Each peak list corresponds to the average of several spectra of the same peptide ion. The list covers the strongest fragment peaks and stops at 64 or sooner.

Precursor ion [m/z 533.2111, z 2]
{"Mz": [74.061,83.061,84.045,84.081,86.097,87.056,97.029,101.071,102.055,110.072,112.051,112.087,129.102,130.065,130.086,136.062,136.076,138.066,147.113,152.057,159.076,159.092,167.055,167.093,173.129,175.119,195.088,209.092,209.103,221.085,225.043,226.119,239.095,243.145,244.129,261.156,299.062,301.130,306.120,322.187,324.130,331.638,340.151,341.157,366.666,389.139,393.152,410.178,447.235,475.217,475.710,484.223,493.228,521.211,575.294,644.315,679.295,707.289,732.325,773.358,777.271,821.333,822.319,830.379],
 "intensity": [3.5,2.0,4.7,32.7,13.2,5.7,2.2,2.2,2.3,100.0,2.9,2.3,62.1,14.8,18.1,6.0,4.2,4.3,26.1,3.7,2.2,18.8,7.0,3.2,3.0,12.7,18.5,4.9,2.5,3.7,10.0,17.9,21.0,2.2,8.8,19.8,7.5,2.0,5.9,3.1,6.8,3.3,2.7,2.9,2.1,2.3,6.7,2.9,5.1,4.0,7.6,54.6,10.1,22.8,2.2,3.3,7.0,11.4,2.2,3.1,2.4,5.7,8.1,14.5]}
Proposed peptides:
* HGES(+79.97)QWNK	0.99
Bond coverage: 6 of 7 | Stretches of unproven order: H1-G2
Fragment annotation: imm H 110.072 | y1-H2O 129.102 | precursor-H3PO4^2 484.223 | imm K-NH3 84.081 | y1 147.113 | b5-H3PO4 521.211 | y2 261.156 | imm W 159.092 | b2 195.088 | y1-NH3 130.086 | y7-H3PO4 830.379 | b6-H3PO4 707.289 | y2-NH3 244.129 | b3 324.130 | b4-H3PO4 393.152 | b3-H2O 306.120 | b7-H3PO4 821.333 | imm N 87.056 | y3 447.235 | imm E-H2O 84.045 | y5-H3PO4 644.315 | a2 167.093 | y6-H3PO4 773.358 | imm E 102.055 | y4 575.294 | y2-H2O 243.145 | imm Q 101.071 | internal-WN 301.130

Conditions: The sample was prepared from Escherichia coli. Fragmentation technique: HCD.